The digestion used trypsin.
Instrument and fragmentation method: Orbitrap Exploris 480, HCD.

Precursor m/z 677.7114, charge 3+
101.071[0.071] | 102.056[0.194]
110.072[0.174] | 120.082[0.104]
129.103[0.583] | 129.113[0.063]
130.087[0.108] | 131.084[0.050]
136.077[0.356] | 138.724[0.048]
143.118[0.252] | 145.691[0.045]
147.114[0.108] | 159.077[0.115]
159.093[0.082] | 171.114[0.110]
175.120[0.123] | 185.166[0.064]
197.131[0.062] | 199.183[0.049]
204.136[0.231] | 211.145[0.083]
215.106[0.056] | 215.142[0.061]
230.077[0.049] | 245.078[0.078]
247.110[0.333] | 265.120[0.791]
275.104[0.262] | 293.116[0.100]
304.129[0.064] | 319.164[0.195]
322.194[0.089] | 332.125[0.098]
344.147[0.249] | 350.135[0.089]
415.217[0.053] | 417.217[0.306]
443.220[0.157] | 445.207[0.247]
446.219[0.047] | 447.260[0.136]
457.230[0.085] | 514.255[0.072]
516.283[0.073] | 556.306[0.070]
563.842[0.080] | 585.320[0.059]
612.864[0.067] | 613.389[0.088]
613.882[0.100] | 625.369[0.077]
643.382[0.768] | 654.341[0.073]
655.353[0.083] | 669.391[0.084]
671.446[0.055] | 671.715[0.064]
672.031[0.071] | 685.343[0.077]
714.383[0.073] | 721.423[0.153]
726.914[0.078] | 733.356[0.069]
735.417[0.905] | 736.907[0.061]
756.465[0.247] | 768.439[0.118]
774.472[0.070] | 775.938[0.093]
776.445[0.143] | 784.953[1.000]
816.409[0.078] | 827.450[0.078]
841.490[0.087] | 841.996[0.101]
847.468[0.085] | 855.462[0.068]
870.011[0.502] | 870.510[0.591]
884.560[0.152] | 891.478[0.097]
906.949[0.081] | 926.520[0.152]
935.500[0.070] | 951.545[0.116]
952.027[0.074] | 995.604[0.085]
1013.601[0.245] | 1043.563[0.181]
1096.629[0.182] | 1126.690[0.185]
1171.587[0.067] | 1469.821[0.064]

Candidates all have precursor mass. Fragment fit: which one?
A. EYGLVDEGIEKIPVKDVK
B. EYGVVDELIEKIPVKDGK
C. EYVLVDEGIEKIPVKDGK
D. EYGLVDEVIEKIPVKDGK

EYGLVDEVIEKIPVKDGK, candidate D.

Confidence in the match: 99%
Matched peaks: 784.953 -> y14++ | 735.417 -> y13++ | 265.120 -> a2 | 643.382 -> y6 | 870.510 -> y16++ iso1 | 129.103 -> y1-H2O | 870.011 -> y16++ | 136.077 -> imm(Y) | 275.104 -> b2-H2O | 143.118 -> internal GL-CO | 344.147 -> internal VDE | 445.207 -> b4-H2O | 756.465 -> y7 | 1013.601 -> y9 | 204.136 -> y2 | 319.164 -> y3 | 102.056 -> a1 | 1126.690 -> y10 | 443.220 -> internal VDEV | 884.560 -> y8 | 776.445 -> y14-NH3++ | 447.260 -> y4 | 951.545 -> y17++ | 171.114 -> internal GL | 130.087 -> y1-NH3 | 147.114 -> y1 | 841.996 -> y15++ iso1 | 293.116 -> b2 | 332.125 -> b3-H2O | 775.938 -> y14-H2O++ | 322.194 -> y6++ | 350.135 -> b3 | 613.389 -> y11++ | 841.490 -> y15++ | 457.230 -> internal LVDE | 995.604 -> y9-H2O | 669.391 -> y12-NH3++ | 211.145 -> internal IP | 563.842 -> y10++ | 245.078 -> internal DE | 726.914 -> y13-NH3++ | 625.369 -> y6-H2O | 672.031 -> p-NH3+++ | 1469.821 -> y13 | 671.715 -> p-H2O+++ | 197.131 -> internal PV | 215.106 -> internal VD